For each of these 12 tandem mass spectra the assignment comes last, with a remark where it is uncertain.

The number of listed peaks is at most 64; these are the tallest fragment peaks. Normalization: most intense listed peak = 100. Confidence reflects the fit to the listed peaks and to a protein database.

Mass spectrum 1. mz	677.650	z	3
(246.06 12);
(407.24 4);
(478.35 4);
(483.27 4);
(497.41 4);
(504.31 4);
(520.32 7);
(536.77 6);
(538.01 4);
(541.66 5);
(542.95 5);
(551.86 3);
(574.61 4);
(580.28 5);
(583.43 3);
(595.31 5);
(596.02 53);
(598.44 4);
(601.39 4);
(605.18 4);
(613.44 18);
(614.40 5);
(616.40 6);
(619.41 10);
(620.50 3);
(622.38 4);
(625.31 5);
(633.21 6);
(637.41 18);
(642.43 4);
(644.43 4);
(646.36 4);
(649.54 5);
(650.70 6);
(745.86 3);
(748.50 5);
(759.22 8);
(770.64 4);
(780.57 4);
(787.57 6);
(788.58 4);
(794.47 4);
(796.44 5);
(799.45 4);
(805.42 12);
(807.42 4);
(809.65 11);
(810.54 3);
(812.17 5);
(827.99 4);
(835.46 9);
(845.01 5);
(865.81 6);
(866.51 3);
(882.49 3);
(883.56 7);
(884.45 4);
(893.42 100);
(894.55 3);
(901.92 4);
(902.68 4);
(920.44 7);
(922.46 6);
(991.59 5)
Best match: TRLYDSVSSTDGEDSLER as its M+1 isotope
P(correct): 99%
Other candidates: none
Annotation: y4 = 504.31; y11^2 = 598.44; b11^2 = 613.44; y5 = 619.41; y5 iso1 = 620.50; y7 = 805.42; b7 = 835.46; y8 = 920.44; b8 = 922.46

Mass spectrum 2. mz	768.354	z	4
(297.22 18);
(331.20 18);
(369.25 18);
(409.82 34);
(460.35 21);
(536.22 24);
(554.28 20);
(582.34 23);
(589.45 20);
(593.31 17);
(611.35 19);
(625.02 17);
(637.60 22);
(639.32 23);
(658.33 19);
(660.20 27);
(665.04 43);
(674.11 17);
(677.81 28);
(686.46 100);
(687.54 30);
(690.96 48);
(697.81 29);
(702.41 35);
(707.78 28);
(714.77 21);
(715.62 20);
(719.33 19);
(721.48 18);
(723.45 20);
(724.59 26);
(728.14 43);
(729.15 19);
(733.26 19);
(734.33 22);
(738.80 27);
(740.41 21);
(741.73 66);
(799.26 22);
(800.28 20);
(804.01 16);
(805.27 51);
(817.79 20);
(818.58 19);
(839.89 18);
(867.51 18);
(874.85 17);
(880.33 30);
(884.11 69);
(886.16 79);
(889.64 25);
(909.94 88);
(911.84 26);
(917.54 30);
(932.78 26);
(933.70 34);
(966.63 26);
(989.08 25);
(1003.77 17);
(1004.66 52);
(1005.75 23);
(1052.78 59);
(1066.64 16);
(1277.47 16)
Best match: GDAVAGWGDHPALGC[Carbamidomethyl]PHPPEDDSSLRAER as its M+1 isotope
P(correct): 99%
Other candidates: none
Annotation: y7^2 = 409.82; y14^3 = 536.22; y10^2 or y15^3 = 589.45; b7-H2O = 639.32; y12^2 = 686.46; y19^3 = 702.41; b15^2 = 733.26; y22^3 = 805.27; y24^3 = 886.16; b18-H2O^2 = 889.64; y25^3 = 909.94; y16^2 = 911.84; y8 = 933.70; y27^3 or b10 = 966.63; y19^2 = 1052.78

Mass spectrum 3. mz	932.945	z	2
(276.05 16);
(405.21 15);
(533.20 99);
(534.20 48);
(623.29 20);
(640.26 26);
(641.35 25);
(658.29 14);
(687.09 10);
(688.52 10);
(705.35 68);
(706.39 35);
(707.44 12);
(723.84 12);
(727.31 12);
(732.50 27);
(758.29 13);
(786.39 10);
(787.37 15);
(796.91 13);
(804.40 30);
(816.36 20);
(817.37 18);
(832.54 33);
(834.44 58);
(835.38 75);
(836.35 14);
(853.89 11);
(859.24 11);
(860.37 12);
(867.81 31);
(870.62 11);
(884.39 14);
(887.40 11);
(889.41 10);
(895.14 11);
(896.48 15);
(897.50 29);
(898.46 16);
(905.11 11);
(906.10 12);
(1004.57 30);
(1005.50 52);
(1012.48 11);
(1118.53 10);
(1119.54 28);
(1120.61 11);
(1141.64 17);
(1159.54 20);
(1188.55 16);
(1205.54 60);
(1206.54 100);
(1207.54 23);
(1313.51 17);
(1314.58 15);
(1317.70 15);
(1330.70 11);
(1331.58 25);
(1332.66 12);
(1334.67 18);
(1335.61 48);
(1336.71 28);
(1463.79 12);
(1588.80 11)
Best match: EAAEKESN[Deamidated]AVEGDKETR as its M+1 isotope
P(correct): 90%
Other candidates: none
Annotation: y2 = 276.05; y3 = 405.21; y4 = 533.20; b6-H2O = 640.26; b6 = 658.29; y6 = 705.35; y6 iso1 = 706.39; b7-H2O = 727.31; y13^2 = 732.50; y14^2 = 796.91; y7-H2O = 816.36; y15^2 = 832.54; y7 = 834.44; b8 = 860.37; y16^2 = 867.81; y9 = 1004.57; b10-H2O = 1012.48; y10 = 1119.54; y10 iso1 = 1120.61; b11 = 1159.54; y11-H2O or a12 = 1188.55; y11 = 1206.54; y11 iso1 = 1207.54; b13-H2O = 1313.51; b13 = 1331.58; b13 iso1 = 1332.66; y12 = 1335.61; y12 iso1 = 1336.71; y13 = 1463.79; b15 = 1588.80

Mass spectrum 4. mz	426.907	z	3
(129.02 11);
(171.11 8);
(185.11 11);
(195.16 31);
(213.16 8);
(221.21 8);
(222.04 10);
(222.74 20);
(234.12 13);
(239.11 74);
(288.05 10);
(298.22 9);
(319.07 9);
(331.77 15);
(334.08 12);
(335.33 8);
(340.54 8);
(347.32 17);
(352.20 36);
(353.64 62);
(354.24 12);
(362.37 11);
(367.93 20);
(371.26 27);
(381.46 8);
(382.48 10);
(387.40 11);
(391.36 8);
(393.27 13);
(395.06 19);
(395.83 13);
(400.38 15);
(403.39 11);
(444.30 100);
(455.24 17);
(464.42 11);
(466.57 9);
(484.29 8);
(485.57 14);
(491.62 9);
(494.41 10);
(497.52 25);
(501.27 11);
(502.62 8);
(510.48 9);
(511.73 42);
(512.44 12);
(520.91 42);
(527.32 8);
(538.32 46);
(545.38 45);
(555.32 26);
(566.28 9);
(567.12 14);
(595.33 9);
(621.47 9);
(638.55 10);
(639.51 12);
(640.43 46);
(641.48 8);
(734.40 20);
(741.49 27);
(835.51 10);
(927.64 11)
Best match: THLGET[Dehydrated]LTPLSK
P(correct): 60%
Other candidates: THLGETLT[Dehydrated]PLSK, 5%
Positional isomers that this scan does not fully resolve.
Annotation, assuming the first: b2-H2O = 221.21; y4^2 = 222.74; y2 = 234.12; b2 = 239.11; y3 = 347.32; b3 = 352.20; b7^2 = 367.93; y7^2 = 371.26; y4 = 444.30; y9^2 = 464.42; y10^2 = 520.91; y5-H2O = 527.32; b5 = 538.32; y5 = 545.38; b11^2 = 567.12; b7 = 734.40; y7 = 741.49; b8 = 835.51; y9 = 927.64

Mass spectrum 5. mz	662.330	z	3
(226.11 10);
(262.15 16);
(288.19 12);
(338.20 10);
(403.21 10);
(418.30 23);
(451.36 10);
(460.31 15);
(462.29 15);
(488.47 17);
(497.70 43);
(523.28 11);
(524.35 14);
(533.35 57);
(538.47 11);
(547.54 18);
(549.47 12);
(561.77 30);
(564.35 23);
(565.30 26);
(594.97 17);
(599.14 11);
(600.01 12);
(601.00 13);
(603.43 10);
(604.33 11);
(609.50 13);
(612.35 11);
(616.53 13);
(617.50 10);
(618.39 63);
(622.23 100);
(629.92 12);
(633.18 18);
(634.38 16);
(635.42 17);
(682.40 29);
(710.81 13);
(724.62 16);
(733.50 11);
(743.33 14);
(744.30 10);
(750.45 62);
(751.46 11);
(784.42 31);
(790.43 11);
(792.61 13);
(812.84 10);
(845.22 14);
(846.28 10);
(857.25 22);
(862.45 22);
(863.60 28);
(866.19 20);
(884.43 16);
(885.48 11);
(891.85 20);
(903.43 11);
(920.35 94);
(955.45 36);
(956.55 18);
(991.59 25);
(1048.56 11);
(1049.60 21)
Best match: ERPPEE[Carbamidomethyl]GAAAGLQGFGVDK
P(correct): 25%
Other candidates: E[Carbamidomethyl]RPPEEGAAAGLQGFGVDK, 15%; [Carbamidomethyl]-ERPPEEGAAAGLQGFGVDK, 15%; ERPPE[Carbamidomethyl]EGAAAGLQGFGVDK, 15%
Positional isomers that this scan does not fully resolve.
Annotation, assuming the first: y2 = 262.15; y4 = 418.30; b4-H2O or b8^2 = 462.29; b9^2 = 497.70; b10^2 = 533.35; b11^2 = 561.77; y5 = 565.30; y6-H2O = 604.33; b5 or b12-H2O^2 = 609.50; b12^2 = 618.39; y6 = 622.23; b13^2 = 682.40; b14^2 = 710.81; y7 = 750.45; y7 iso1 = 751.46; b15^2 = 784.42; b17^2 = 862.45; y8 = 863.60; b18^2 or y9 = 920.35; y10 = 991.59

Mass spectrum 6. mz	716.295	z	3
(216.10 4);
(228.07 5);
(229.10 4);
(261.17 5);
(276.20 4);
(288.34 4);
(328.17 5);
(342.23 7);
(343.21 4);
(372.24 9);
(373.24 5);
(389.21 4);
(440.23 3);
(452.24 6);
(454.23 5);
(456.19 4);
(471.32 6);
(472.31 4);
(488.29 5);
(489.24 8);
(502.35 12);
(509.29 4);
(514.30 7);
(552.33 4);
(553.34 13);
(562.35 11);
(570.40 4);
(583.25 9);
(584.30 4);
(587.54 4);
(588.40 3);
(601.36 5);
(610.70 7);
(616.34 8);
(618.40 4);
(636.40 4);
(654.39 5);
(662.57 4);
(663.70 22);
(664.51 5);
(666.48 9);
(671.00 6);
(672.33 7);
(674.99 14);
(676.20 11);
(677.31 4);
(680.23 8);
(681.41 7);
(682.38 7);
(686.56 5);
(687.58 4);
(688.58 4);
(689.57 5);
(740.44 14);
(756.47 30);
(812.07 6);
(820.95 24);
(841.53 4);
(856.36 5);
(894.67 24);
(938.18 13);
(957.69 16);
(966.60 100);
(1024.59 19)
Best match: SQGSFEYQDTQD[Carbamidomethyl]HDYGGR
P(correct): 30%
Other candidates: SQGSFEYQDTQDHD[Carbamidomethyl]YGGR, 20%; SQGSFEYQDTQDH[Carbamidomethyl]DYGGR, 15%
Positional isomers that this scan does not fully resolve.
Annotation, assuming the first: b2 = 216.10; b4-H2O = 342.23; y4 = 452.24; b5-H2O = 489.24; y9^2 = 553.34; y11^2 = 674.99; y12^2 = 756.47; y13^2 = 820.95; y14^2 = 894.67; y15^2 = 938.18; y16^2 = 966.60

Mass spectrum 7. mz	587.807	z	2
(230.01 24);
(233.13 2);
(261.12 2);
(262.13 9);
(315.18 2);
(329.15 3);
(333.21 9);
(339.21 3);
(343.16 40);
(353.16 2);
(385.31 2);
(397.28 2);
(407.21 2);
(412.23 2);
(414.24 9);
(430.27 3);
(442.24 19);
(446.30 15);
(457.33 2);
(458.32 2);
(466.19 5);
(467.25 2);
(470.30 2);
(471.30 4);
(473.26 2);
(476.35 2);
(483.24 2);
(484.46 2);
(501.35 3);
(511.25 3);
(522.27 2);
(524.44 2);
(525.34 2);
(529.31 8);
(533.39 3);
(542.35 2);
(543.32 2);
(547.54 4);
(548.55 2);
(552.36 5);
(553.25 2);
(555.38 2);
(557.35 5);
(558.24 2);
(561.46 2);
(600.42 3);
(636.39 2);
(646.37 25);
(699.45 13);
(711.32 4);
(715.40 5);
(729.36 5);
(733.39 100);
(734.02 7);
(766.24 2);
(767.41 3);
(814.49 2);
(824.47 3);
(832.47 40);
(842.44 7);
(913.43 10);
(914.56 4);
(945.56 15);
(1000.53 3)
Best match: [Carbamidomethyl]-GDLVSAEIASR
P(correct): 70%
Other candidates: none
Annotation: b2 = 230.01; y2 = 262.13; y3 = 333.21; b3 = 343.16; a4 = 414.24; b4 = 442.24; y4 = 446.30; b5-H2O = 511.25; b5 = 529.31; y5-H2O = 557.35; b6 = 600.42; y6 = 646.37; b7-H2O = 711.32; y7-H2O = 715.40; b7 = 729.36; y7 = 733.39; b8-H2O = 824.47; y8 = 832.47; b8 = 842.44; b9 = 913.43; b9 iso1 = 914.56; y9 = 945.56; b10 = 1000.53

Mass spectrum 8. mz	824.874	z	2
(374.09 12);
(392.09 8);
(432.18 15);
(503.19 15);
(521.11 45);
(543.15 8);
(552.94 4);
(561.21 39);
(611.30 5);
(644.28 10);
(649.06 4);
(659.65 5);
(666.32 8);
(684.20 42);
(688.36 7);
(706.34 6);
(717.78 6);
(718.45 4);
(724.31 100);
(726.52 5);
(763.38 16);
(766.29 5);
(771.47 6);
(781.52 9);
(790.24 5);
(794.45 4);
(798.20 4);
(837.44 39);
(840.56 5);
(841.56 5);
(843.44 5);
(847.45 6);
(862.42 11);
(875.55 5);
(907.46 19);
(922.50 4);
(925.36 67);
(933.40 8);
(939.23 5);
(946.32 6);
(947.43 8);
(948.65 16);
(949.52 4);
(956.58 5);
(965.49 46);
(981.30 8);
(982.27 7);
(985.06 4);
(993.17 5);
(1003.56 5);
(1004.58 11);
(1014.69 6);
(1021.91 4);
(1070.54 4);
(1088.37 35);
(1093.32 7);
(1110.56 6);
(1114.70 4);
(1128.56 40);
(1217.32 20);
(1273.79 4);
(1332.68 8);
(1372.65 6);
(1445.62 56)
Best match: [Formyl]-FTDEYQLYEDIGK
P(correct): 90%
Other candidates: none
Annotation: b3-H2O = 374.09; b3 = 392.09; y4 = 432.18; b4-H2O = 503.19; b4 = 521.11; y5-H2O = 543.15; y5 = 561.21; b5-H2O = 666.32; b5 = 684.20; y6-H2O = 706.34; y6 = 724.31; y7 = 837.44; b7-H2O = 907.46; b7 = 925.36; y8-H2O = 947.43; y8 = 965.49; b8-H2O = 1070.54; b8 = 1088.37; y9-H2O = 1110.56; y9 = 1128.56; b9 = 1217.32; b10 = 1332.68; y11 = 1372.65; b11 = 1445.62

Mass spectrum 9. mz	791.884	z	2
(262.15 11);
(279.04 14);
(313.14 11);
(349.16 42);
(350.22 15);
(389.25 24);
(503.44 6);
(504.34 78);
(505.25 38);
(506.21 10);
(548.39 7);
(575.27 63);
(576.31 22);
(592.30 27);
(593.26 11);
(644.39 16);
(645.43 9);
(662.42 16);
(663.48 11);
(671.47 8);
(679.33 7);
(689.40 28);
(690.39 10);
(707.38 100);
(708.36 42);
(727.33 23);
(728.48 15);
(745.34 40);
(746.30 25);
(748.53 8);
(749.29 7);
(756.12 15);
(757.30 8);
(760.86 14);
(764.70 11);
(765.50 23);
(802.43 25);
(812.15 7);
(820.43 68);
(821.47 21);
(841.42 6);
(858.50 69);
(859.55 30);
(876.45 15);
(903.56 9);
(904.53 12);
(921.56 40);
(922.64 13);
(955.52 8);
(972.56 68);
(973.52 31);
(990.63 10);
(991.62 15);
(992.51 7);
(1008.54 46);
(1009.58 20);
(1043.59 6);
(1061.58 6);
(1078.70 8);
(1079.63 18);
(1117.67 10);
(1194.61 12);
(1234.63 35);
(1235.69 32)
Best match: unidentified

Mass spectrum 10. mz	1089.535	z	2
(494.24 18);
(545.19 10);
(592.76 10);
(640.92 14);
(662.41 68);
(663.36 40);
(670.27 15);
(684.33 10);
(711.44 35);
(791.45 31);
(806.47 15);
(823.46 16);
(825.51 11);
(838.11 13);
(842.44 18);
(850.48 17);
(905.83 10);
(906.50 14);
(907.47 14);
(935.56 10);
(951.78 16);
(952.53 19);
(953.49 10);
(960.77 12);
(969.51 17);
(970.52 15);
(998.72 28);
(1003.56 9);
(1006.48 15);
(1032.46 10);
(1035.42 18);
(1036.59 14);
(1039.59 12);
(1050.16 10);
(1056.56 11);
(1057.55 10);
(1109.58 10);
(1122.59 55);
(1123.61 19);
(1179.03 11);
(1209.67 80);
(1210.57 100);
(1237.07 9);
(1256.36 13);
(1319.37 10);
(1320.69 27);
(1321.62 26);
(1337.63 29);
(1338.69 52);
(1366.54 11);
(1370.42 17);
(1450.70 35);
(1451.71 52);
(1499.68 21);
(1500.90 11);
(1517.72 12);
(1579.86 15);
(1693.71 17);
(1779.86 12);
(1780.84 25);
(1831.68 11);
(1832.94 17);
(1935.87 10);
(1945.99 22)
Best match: NGLLSNQ[Deamidated]LQSSEDEPAFISK
P(correct): 45%
Other candidates: NGLLSN[Deamidated]QLQSSEDEPAFISK, 20%; NGLLSNQLQ[Deamidated]SSEDEPAFISK, 20%; N[Deamidated]GLLSNQLQSSEDEPAFISK, 15%
Positional isomers that this scan does not fully resolve.
Annotation, assuming the first: y4 = 494.24; y6 = 662.41; b7-NH3 = 711.44; y7 = 791.45; b8-H2O = 823.46; y8 = 906.50; b9-NH3 = 952.53; b9-NH3 iso1 = 953.49; b9 = 969.51; y19^2 = 1032.46; y9 = 1035.42; y9 iso1 = 1036.59; b10-NH3 = 1039.59; b10 = 1056.56; y10 = 1122.59; y10 iso1 = 1123.61; y11 = 1209.67; y12 = 1337.63; y13 = 1450.70; b14-NH3 = 1499.68; y14 = 1579.86; y15 = 1693.71; y16 = 1780.84

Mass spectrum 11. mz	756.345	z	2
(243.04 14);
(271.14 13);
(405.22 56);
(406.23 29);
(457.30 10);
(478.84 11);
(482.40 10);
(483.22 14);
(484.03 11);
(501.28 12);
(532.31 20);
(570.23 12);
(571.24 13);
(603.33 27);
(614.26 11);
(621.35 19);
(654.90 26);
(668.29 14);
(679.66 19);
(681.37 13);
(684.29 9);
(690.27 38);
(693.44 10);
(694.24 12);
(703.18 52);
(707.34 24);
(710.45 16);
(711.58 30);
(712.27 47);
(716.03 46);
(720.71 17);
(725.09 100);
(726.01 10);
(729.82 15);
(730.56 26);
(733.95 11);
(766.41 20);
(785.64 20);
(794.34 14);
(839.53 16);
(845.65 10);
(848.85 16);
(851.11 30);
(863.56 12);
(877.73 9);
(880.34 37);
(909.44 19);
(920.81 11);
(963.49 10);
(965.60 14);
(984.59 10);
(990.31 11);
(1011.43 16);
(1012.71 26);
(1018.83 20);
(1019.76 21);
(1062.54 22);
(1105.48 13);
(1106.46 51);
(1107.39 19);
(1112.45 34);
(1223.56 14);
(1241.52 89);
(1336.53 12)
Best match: [Carbamidomethyl]-NVETMNYADIER
P(correct): 60%
Other candidates: none
Annotation: b2 = 271.14; b4-H2O = 483.22; b4 = 501.28; y4 = 532.31; y5 = 603.33; b5-H2O = 614.26; y10^2 = 621.35; y6 = 766.41; y7 = 880.34; b7 = 909.44; b8-NH3 = 963.49; y8 = 1011.43; y9 = 1112.45; y10-H2O = 1223.56; y10 = 1241.52

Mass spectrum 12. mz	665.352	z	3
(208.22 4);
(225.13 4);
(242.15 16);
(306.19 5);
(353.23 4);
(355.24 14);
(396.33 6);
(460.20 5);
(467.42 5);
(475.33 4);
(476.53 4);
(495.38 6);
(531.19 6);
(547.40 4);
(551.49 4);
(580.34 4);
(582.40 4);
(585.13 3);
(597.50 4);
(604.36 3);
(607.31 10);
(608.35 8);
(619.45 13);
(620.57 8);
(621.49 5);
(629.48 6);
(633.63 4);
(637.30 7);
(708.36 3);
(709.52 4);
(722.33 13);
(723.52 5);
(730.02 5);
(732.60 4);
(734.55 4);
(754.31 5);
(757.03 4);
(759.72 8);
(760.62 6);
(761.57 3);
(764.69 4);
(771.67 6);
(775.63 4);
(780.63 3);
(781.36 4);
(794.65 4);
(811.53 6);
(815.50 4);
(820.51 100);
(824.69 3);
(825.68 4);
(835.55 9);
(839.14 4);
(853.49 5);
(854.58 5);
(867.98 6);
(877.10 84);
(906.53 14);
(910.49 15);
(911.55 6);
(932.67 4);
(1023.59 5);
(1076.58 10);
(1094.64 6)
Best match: IQLPVVMHTEAED[Carbamidomethyl]VSLR
P(correct): 35%
Other candidates: IQLPVVMHTEAE[Carbamidomethyl]DVSLR, 20%
Positional isomers that this scan does not fully resolve.
Annotation, assuming the first: b2-NH3 = 225.13; b2 = 242.15; b3 = 355.24; b5 = 551.49; y10^2 = 607.31; y12^2 = 722.33; b7 = 781.36; y14^2 = 820.51; y15^2 = 877.10; b16^2 = 910.49; y9 = 1076.58

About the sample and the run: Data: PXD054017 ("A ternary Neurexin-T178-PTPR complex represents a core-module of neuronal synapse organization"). The study's record names Mus musculus and Rattus norvegicus. Protein cleavage by trypsin. Fragment masses are of low resolution, good to about 0.5 m/z.